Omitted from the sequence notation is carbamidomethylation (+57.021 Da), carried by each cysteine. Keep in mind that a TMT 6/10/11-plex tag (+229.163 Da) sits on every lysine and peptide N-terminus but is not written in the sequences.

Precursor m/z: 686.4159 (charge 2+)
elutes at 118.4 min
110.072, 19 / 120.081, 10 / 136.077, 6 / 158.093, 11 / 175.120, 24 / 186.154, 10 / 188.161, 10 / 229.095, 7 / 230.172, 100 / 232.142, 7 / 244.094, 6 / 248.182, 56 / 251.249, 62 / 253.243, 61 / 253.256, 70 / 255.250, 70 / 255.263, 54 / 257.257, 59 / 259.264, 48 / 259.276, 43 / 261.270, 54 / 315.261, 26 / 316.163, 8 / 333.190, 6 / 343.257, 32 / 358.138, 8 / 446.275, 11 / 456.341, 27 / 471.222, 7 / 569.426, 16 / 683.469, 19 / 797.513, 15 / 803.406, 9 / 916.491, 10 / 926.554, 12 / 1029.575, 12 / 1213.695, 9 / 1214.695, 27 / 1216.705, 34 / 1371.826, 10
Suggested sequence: LILNNEITGR
Confidence: 99%
PTMs: only the fixed ones; Formula: C57[13C]4H107N16[15N]O18; Calculated mass: 1370.8085 Da; Mass error: +6.4 ppm; Matched intensity: 34%; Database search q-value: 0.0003; Protein: Vitellogenin domain-containing protein (MGAL_10B068583, A0A8B6DJL7); Position in protein: 268-277; Taxon: Mytilus galloprovincialis; Neutral mass: 1370.817 Da; Residues whose order the peaks leave open: none
Fragment annotation: [(175.120, "y1+"), (232.142, "y2+"), (333.190, "y3+"), (446.275, "y4+"), (803.406, "y7+"), (916.491, "y8+"), (1029.575, "y9+"), (343.257, "b1+"), (456.341, "b2+"), (569.426, "b3+"), (683.469, "b4+"), (797.513, "b5+"), (926.554, "b6+"), (158.093, "y1-NH3+"), (316.163, "y3-NH3+"), (315.261, "a1+"), (1371.826, "prec+"), (358.138, "internal-NNE"), (471.222, "internal-LNNE"), (230.172, "tag ion")]

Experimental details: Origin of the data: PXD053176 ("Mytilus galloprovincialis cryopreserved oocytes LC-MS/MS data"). The sample derives from Mytilus galloprovincialis. Protein extraction, acetone precipitation, TCEP reduction, iodoacetamide alkylation, trypsin digestion, TMT10plex labelling, multiplexing and pre-fractionation into 8 fractions; LC-ESI-MS/MS on an LTQ Orbitrap Elite. The sample: material: oocytes; multiplexed conditions: seawater control, DMSO 1.5 M, ethylene glycol 1.5 M, each cryoprotectant with flash freezing or monitored slow freezing; fraction: 8. The proteins were cleaved with trypsin. The experiment used LTQ Orbitrap Elite as its mass spectrometer.